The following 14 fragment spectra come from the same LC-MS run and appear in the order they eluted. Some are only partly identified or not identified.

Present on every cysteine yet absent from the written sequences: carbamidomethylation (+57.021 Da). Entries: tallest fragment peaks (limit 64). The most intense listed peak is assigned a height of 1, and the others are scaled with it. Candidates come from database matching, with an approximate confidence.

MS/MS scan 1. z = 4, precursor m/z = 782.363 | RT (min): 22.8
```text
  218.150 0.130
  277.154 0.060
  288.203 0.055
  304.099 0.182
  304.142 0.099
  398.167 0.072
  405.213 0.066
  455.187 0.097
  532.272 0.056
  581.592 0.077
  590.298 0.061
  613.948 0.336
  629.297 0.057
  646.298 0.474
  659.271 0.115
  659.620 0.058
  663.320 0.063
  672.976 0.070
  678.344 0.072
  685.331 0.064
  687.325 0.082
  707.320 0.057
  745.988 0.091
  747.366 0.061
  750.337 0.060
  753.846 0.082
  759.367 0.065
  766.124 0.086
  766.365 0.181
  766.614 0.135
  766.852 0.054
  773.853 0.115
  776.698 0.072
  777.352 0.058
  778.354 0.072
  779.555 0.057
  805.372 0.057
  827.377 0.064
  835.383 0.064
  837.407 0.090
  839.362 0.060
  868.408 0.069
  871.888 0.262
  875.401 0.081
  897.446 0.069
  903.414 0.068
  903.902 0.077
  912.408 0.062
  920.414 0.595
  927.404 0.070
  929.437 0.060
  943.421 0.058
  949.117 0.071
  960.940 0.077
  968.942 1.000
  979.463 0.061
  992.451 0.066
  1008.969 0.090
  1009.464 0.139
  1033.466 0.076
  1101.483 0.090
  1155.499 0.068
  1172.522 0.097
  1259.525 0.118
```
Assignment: not identified

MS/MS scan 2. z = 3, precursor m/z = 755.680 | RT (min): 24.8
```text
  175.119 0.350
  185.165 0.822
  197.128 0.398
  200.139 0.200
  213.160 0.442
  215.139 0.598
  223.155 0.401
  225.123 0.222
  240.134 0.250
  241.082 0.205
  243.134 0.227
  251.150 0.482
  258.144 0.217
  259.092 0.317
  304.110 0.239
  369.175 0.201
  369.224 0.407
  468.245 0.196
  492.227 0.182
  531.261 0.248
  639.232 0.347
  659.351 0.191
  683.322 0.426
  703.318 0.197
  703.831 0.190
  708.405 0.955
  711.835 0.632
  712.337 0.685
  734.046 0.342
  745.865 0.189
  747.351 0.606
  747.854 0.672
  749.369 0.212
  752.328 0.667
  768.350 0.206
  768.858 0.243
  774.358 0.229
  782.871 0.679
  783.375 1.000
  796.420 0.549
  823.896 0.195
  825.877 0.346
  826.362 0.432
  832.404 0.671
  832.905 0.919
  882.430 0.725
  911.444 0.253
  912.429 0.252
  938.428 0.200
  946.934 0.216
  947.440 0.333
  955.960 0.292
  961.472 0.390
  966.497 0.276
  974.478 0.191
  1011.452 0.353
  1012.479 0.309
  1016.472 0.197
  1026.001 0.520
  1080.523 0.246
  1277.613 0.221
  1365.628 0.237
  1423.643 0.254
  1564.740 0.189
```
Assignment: DRDHDLPN(deam)GYNEEPELPPR at M+1
Match confidence: moderate, 70%
Ions assigned: y6 (708.405); y13-H2O 2+ (747.854); b6 (752.328); y3 (369.224); y1 (175.119); y8 (966.497); y9 (1080.523)

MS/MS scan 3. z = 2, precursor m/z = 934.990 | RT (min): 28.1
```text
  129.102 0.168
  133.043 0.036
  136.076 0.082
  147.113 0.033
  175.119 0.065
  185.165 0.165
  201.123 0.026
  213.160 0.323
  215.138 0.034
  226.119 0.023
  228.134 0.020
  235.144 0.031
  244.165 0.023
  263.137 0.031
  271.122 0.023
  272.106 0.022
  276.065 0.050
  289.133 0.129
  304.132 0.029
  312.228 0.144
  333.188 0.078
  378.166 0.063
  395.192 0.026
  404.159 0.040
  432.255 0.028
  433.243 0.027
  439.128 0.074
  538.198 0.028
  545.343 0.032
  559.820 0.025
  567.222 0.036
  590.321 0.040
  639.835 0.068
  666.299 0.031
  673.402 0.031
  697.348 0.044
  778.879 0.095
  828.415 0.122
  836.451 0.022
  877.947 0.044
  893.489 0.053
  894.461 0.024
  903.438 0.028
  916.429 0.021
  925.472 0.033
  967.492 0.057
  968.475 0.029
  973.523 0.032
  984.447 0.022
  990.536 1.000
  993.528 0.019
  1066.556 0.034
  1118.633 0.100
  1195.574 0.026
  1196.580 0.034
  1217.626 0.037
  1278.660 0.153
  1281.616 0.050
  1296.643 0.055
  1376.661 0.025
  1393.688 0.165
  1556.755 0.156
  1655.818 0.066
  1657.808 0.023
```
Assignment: IVVYDCKPGYQLVGTR at M+1
Match confidence: very high, 99%
PTMs: only the fixed ones
Explained intensity: 79%
Ions assigned: y9 (990.536); b2 (213.160); a2 (185.165); y12 (1393.688); y13 (1556.755); y11 (1278.660); b3 (312.228); internal CK (289.133); y14 2+ (828.415); y10 (1118.633); y13 2+ (778.879); immonium Y (136.076); y3 (333.188); internal YDC (439.128); y11 2+ (639.835); y14 (1655.818); y1 (175.119); internal VYD (378.166); y8 (893.489); internal DC (276.065); y12 2+ (697.348); y15 2+ (877.947); b5 (590.321); internal DCK (404.159); immonium C(cam) (133.043); internal YDCK (567.222); b10 isotope (1196.580); y5 (545.343); internal VY-CO (235.144); internal VY (263.137); y6 (673.402); y4 (432.255); internal VYDC (538.198); b10 (1195.574); y10 2+ (559.820); y12-NH3 (1376.661)

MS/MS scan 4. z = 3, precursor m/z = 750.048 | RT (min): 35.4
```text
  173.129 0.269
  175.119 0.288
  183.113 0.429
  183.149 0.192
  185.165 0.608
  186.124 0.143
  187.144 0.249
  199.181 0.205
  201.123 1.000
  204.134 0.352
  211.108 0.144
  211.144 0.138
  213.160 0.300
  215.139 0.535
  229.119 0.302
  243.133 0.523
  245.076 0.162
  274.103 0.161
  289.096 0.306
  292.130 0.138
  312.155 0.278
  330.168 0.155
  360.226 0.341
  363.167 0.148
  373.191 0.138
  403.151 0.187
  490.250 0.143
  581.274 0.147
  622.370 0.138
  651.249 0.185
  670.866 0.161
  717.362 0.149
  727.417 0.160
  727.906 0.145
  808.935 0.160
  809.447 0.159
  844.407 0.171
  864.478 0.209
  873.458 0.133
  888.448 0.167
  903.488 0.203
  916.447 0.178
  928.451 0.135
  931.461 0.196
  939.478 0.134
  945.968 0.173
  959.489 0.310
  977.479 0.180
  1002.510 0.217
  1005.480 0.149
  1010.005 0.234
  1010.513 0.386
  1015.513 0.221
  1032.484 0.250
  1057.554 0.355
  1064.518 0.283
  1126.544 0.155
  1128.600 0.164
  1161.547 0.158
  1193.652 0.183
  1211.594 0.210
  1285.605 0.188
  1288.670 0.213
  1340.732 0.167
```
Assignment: LEIDESATVADLKNQLETEK at M+2
Match confidence: low, 55%
Ions assigned: a2 (215.139); b2 (243.133); y18 2+ (1002.510); y11 (1288.670); b18-NH3 2+ (977.479); y17 2+ (945.968); y7-NH3 (844.407); y16 2+ (888.448)

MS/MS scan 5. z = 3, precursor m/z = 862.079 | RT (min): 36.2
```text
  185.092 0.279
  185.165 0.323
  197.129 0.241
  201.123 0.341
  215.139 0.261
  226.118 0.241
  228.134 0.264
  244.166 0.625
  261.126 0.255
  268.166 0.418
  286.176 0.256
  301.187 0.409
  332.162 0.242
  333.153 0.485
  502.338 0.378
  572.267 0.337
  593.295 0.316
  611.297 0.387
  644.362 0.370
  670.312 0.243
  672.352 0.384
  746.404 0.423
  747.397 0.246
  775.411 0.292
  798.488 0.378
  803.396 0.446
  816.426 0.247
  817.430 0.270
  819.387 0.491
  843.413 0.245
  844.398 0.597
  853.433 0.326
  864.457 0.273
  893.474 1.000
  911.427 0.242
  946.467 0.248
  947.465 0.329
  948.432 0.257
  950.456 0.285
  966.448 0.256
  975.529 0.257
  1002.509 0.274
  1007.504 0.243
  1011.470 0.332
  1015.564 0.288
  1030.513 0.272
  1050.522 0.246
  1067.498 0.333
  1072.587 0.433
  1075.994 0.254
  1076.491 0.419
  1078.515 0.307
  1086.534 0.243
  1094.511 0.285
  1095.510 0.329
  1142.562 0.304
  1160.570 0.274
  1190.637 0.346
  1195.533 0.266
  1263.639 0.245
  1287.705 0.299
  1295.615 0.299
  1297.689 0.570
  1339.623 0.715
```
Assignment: FGQVEEAAEAIELTEEERAM(ox)EGK at M+2
Match confidence: low, 60%
Ions assigned: b3 (333.153); y19 2+ isotope (1076.491); y19-NH3 2+ (1067.498); y18 2+ (1011.470); y10 (1195.533); y19 2+ (1075.994); y16 2+ (911.427)

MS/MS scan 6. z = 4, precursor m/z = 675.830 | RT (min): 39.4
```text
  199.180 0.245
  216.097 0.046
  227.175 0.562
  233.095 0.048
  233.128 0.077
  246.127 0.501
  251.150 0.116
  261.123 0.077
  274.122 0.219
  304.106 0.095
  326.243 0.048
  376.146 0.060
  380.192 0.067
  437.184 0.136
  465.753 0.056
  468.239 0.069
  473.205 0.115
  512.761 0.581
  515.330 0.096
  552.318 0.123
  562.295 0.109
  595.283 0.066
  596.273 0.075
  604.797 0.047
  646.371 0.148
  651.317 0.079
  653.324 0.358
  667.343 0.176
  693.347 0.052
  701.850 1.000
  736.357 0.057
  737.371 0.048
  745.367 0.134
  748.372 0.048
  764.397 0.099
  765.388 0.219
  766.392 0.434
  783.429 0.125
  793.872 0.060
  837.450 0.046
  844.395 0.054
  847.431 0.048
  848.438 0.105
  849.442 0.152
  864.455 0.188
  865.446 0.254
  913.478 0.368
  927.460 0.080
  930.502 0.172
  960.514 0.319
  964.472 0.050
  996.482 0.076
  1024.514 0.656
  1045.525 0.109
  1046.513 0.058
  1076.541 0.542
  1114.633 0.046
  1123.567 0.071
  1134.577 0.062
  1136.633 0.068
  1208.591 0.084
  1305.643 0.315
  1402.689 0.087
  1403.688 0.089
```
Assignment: LHENTIGVMTNSPPYDFHMLNLR at M+1
Match confidence: low, 60%
Other possibilities: LHENTIGVMTN(deam)SPPYDFHMLNLR, very low, 20%
Ions assigned for the leading candidate: y11 2+ (701.850); b7 isotope (766.392); y7-NH3 (913.478); y10 2+ (653.324); y10 (1305.643); b7 (765.388); b8 (864.455); y7 (930.502); y5 (646.371); y12 2+ (745.367); y6 (783.429); b2 (251.150); internal PPYD (473.205); y8 (1045.525); b8-NH3 isotope (848.438); y4 (515.330); y11 isotope (1403.688); y11 (1402.689); y9 (1208.591); internal PY-CO (233.128); internal PY (261.123); y17 2+ (996.482); y11 3+ (468.239); b3 (380.192); b5 (595.283); y13-NH3 2+ (793.872); y12-H2O 2+ (736.357); y7 2+ (465.753); y14-NH3 2+ (844.395); b8-NH3 (847.431); internal MT (233.095); y9 2+ (604.797); internal NT (216.097)

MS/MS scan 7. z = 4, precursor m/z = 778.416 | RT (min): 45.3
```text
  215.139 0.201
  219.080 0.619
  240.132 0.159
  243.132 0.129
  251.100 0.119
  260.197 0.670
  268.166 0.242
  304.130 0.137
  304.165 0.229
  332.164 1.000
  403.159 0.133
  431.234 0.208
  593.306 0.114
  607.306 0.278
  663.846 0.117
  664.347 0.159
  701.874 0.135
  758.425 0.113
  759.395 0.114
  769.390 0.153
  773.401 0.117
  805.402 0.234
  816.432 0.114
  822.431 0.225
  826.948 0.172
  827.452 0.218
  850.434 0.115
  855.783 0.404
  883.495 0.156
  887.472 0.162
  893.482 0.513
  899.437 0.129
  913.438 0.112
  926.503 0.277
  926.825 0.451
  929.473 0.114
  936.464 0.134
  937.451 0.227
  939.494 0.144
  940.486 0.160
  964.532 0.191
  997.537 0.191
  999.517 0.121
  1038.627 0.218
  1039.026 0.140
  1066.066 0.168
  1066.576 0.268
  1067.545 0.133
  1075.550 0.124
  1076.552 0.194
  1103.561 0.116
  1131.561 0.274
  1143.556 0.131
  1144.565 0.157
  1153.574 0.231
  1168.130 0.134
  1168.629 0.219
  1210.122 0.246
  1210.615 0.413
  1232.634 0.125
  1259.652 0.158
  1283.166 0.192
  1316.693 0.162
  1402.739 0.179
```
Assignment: M(ox)ALVITEGFHDLLHIGNQTRPNIFDLK at M+2
Match confidence: very high, 99%
PTMs: oxidation on M1
Explained intensity: 52%
Ions assigned: b3 (332.164); y2 (260.197); b2 (219.080); y23 3+ (893.482); y22 3+ (855.783); y24 3+ (926.503); y18 2+ isotope (1066.576); b3-CH4SO (268.166); a3 (304.165); y20 2+ isotope (1168.629); y14 2+ isotope (827.452); b4 (431.234); internal IT (215.139); y22 2+ (1283.166); y17 2+ (997.537); y12 (1402.739); y14 2+ (826.948); y18 2+ (1066.066); y11-H2O 2+ (664.347); y15 2+ (883.495); b17 2+ (939.494); y12 2+ (701.874); y20 2+ (1168.130); y21 2+ (1232.634); precursor-H2O 4+ (773.401); y13 2+ (758.425)

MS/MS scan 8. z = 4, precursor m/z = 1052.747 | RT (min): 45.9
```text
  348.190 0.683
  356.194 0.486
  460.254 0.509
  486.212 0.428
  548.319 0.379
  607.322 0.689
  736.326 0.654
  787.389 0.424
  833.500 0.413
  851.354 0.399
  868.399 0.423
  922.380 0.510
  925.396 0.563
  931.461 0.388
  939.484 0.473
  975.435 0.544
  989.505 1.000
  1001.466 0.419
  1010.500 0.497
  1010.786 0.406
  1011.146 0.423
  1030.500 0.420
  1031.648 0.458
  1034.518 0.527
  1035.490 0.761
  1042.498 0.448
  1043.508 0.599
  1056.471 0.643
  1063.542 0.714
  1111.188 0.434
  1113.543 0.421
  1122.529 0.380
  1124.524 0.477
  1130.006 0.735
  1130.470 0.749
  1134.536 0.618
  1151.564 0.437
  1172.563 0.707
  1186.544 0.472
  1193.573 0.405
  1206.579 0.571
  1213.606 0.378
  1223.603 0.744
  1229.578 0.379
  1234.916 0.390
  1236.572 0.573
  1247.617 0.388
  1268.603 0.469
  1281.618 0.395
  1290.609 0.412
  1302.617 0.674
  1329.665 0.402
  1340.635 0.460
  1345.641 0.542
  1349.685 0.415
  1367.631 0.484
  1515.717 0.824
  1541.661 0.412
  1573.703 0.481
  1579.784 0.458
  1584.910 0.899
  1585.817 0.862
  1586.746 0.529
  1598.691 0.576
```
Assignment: ATETTSTIASVDPAKFDVIFYVGGHGPM(ox)FDLADCEVSNK at M+2
Match confidence: high, 85%
Other possibilities: ATETTSTIASVDPAKFDVIFYVGGHGP(ox)MFDLADCEVSNK at M+2, very low, 5%
Too few site-determining ions to place the modification firmly.
PTMs: oxidation on M28
Explained intensity: 27%
Protein match: DJ-1/PfpI domain-containing protein (PMEA_00004279, A0AAU9WCP5)
Ions assigned for the leading candidate: y9 (1035.490); y20 2+ (1130.006); y3 (348.190); y6 (736.326); y19 2+ (1056.471); y31 3+ (1134.536); y14 (1598.691); y17 2+ (925.396); b14 (1345.641); y8 (922.380); y21 2+ (1186.544); y35 3+ (1268.603); b5-H2O (486.212); b8-H2O (787.389); y13 (1541.661); y7 (851.354); y34 3+ (1234.916)

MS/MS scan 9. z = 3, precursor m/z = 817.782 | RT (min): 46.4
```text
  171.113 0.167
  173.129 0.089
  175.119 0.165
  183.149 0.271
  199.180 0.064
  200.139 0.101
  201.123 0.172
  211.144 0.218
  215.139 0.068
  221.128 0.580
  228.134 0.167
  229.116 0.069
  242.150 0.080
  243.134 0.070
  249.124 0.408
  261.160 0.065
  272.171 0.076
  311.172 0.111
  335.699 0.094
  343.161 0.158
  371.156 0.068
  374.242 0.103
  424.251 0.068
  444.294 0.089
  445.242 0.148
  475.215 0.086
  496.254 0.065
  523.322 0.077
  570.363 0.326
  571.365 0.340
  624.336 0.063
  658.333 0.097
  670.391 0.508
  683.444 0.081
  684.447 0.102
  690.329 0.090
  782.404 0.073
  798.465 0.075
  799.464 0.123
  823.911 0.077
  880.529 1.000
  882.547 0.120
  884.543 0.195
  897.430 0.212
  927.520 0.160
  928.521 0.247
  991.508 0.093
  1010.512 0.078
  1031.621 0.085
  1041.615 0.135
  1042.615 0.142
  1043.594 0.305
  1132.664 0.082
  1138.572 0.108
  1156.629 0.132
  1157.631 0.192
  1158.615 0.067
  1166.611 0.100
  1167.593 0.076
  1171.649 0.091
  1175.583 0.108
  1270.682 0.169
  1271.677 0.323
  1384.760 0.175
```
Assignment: VAVPLAAGVDASDLQYPIPEGVLR at M+1
Match confidence: high, 90%
PTMs: none
Explained intensity: 28%
Protein match: Uncharacterized protein (pdam_00024017, A0A3M6TXD9)
Ions assigned: y8 (880.529); y6 (670.391); y9 (1043.594); b2 (171.113); internal AGV (228.134); y1 (175.119); internal AGVD (343.161); b13 (1166.611); y6 2+ (335.699); y10 (1171.649); y4 (444.294)

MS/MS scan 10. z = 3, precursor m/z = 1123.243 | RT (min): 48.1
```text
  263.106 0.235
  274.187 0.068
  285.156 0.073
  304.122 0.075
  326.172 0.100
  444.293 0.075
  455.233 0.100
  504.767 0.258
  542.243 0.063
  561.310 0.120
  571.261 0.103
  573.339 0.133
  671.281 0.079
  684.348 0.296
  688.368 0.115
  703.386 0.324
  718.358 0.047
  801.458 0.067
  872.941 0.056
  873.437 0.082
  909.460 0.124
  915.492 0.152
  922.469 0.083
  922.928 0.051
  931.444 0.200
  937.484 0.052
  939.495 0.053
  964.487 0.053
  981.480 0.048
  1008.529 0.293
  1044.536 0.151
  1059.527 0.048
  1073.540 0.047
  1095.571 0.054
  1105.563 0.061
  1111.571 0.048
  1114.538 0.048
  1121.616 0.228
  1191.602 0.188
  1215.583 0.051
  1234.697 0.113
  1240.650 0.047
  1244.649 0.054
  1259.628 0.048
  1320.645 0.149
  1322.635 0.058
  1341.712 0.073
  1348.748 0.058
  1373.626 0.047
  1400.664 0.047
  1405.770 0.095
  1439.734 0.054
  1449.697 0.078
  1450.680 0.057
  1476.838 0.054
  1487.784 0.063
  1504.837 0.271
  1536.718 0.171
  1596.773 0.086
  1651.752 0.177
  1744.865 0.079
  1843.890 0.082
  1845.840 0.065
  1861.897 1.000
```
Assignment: TGFHQLPQVILNGVPIDSEEFENLDEAVVR at M+2
Match confidence: very high, 99%
PTMs: none
Explained intensity: 75%
Ions assigned: y16 (1861.897); b13 2+ (703.386); b6 (684.348); b9 (1008.529); b14 (1504.837); b9 2+ (504.767); b10 (1121.616); y16 2+ (931.444); y10 (1191.602); y14 (1651.752); y13 (1536.718); y8 (915.492); y9 (1044.536); y11 (1320.645); y5 (573.339); b8 (909.460); b10 2+ (561.310); y6 (688.368); b11 (1234.697); b5 (571.261); b8 2+ (455.233); internal PID (326.172); b13 (1405.770); y16-H2O (1843.890); y12 (1449.697); y4 (444.293); internal LNG (285.156); y2 (274.187); y7 (801.458); b14-NH3 (1487.784); internal PIDSE (542.243); b12 (1348.748); a14 (1476.838); y16-NH3 2+ (922.928); y20-NH3 2+ (1114.538)

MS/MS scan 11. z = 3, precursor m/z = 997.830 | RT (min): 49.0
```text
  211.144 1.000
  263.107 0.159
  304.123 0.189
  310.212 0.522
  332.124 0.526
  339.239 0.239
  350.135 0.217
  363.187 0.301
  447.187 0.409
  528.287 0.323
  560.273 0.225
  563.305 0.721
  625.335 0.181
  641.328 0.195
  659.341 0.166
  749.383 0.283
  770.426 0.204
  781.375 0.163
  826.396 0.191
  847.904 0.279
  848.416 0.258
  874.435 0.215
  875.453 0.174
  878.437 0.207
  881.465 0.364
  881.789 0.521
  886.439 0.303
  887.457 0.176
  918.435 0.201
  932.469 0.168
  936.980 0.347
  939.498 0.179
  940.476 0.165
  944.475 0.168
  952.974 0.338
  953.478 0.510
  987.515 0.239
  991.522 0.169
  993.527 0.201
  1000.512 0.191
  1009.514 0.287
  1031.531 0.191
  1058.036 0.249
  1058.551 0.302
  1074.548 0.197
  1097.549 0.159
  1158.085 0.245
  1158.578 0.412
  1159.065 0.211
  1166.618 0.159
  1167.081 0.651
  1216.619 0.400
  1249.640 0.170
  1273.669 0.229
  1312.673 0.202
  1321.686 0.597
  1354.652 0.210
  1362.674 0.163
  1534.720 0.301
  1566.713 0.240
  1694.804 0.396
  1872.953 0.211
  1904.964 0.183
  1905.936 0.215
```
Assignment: DSFPLVWELPLKGDSFELHW(diox)SITDK
Match confidence: low, 60%
Other possibilities: DSFPLVW(diox)ELPLKGDSFELHWSITDK, very low, 25%
Too few site-determining ions to place the modification firmly.
Protein match: Choloylglycine hydrolase/NAAA C-terminal domain-containing protein (PMEA_00025239, A0AAU9XLN9)
Ions assigned for the leading candidate: internal PL (211.144); y5 (563.305); y19 2+ (1167.081); y22 2+ (1321.686); b3-H2O (332.124); internal PLV (310.212); y16 2+ isotope (953.478); y19-NH3 2+ (1158.578); b4 (447.187); y20 2+ (1216.619); y14 (1694.804); y16 2+ (952.974); internal LVWE (528.287); y3 (363.187); y17 2+ (1009.514); y14 2+ (847.904); y19-H2O 2+ (1158.085); y13 (1566.713); internal PLK (339.239); b5 (560.273); b3 (350.135); y22-H2O 2+ (1312.673); y7 (918.435); b6-H2O (641.328); y17-H2O 2+ (1000.512); y8 (1031.531); y16 (1904.964); internal PLVWE (625.335); y16-NH3 2+ (944.475); b6 (659.341); y6 (781.375); b19-NH3 2+ (1097.549)

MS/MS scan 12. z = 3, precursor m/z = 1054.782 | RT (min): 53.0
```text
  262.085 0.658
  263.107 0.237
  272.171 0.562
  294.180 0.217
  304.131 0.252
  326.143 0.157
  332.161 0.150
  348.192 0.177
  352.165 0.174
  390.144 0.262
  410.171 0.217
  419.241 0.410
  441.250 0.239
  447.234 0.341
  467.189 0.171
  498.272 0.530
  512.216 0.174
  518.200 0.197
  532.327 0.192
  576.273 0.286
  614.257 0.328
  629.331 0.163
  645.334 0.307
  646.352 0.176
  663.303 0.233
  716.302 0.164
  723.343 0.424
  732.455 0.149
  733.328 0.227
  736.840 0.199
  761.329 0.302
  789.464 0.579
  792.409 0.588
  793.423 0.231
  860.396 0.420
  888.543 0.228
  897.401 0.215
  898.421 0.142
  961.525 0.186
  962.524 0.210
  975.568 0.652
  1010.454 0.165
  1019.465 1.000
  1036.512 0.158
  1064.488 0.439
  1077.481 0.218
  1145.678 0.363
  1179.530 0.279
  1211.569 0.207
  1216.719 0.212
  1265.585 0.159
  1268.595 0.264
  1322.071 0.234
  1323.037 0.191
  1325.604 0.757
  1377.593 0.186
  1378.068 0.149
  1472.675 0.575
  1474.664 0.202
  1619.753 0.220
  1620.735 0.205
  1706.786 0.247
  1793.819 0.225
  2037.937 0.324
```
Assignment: NM(ox)QQGGGDGFDPFSSFFGGFGFHFEGSQR at M+2
Match confidence: very high, 99%
PTMs: oxidation on M2
Explained intensity: 45%
Ions assigned: y18 2+ (1019.465); y12 (1325.604); b2 (262.085); y13 (1472.675); y9 (1064.488); y6 (723.343); y7 (860.396); y4 (447.234); y18 (2037.937); y5 (576.273); y11 (1268.595); b3 (390.144); y15 (1706.786); y25 2+ (1322.071); y12 2+ (663.303); y16 (1793.819); y14 (1619.753); y16 2+ (897.401); y10 (1211.569); y13 2+ (736.840); b4 (518.200); y26-NH3 2+ (1377.593); internal FFG (352.165); y18-H2O 2+ (1010.454); internal PFS (332.161)

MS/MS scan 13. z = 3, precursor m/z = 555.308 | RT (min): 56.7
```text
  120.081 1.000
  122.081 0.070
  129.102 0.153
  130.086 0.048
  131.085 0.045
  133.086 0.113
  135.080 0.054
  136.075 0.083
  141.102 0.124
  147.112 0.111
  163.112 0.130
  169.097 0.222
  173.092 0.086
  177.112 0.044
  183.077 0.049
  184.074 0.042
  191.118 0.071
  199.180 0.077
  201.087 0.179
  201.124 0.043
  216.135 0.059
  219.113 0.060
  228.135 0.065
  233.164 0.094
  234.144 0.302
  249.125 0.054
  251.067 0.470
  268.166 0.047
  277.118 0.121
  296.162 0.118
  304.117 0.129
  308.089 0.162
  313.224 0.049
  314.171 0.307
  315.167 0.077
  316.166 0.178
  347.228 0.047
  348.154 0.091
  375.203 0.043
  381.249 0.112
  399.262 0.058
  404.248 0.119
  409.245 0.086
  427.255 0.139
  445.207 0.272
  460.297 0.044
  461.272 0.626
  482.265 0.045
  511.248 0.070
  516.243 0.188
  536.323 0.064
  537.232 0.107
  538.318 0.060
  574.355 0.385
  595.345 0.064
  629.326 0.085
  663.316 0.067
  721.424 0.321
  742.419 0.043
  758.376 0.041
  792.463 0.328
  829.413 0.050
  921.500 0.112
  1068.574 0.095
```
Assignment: EALIPAFEAFIGGISK at M+1
Match confidence: very high, 99%
PTMs: none
Explained intensity: 74%
Protein match: Uncharacterized protein (PMEA_00005151, A0AAU9WCL3)
Ions assigned: immonium F (120.081); y5 (461.272); y6 (574.355); y8 (792.463); y7 (721.424); b3 (314.171); y2 (234.144); internal PAFE (445.207); internal PA (169.097); internal PAFEA (516.243); b2 (201.087); internal PAF (316.166); y1-H2O (129.102); b4 (427.255); internal PA-CO (141.102); internal FE (277.118); y4 (404.248); b3-H2O (296.162); y9 (921.500); y1 (147.112); y10 (1068.574); internal AFE (348.154); b4-H2O (409.245); a2 (173.092); internal GGIS (315.167); internal AF-CO (191.118); internal PAFEAF (663.316); internal IGG (228.135); b6 (595.345); internal AF (219.113); y2-H2O (216.135); a4 (399.262); internal FE-CO (249.125); b2-H2O (183.077); y1-NH3 (130.086); y3 (347.228); internal IS (201.124); b7 (742.419); internal FIGG (375.203)

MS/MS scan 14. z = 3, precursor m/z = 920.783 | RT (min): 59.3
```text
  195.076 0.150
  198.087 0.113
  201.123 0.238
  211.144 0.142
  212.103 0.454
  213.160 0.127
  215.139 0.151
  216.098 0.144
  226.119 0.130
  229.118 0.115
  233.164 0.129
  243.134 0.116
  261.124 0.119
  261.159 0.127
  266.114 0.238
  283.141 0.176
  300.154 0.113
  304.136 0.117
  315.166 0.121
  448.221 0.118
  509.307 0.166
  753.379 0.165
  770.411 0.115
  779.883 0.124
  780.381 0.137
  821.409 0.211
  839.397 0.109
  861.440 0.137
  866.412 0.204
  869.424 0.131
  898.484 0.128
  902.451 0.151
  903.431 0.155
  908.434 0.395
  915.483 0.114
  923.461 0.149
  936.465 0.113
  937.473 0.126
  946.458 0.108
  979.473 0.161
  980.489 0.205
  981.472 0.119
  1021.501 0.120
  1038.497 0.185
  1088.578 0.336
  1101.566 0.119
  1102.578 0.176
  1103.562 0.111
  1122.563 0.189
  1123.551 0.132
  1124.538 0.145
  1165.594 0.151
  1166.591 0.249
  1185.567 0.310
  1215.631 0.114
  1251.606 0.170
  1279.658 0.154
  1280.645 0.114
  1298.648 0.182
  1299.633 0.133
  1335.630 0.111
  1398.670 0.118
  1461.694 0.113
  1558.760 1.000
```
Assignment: SLQEQIASLQNM(ox)FETLSSTESELR at M+3
Match confidence: high, 85%
PTMs: oxidation on M12
Explained intensity: 17%
Ions assigned: y8 (908.434); b2 (201.123); y7 (821.409); y10 (1122.563); y11 (1251.606); b7-NH3 (753.379); y9 (1021.501); y12 (1398.670); b7 (770.411); y23 2+ (1335.630)

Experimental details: Sample origin: Pocillopora acuta. The digestion used trypsin. Precursors were fragmented using HCD; instrument: Q Exactive HF.